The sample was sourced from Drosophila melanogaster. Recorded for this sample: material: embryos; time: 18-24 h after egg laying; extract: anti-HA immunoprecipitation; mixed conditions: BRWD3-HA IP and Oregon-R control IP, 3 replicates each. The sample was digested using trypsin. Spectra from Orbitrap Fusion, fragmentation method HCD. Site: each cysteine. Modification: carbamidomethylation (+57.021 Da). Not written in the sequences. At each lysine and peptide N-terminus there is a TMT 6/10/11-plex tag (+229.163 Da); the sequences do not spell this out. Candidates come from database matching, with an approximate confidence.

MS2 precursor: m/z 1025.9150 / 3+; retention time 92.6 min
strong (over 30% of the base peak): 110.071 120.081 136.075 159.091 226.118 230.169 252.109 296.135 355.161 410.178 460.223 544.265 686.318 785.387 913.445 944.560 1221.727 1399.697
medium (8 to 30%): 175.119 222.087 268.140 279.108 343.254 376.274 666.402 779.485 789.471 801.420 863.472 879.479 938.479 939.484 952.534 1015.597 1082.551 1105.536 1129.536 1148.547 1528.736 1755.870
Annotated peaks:
376.274 y1
944.560 y6
1015.597 y7
879.479 y14^2
343.254 b1
666.402 b4
779.485 b5
1221.727 b9
230.169 cleaved tag
Assignment: IPPELITLDPQEITGVDAPTLQEK, 0.90
Elemental formula: C133[13C]8H233N29[15N]2O44
Precursor mass error: +2.4 ppm
Intensity explained: 17%
Source protein: LD41718p (Dmel\CG2260, Q9W3K3)
Protein positions: 491-514
Protein's organism: Drosophila melanogaster
Observed mass: 3074.723 Da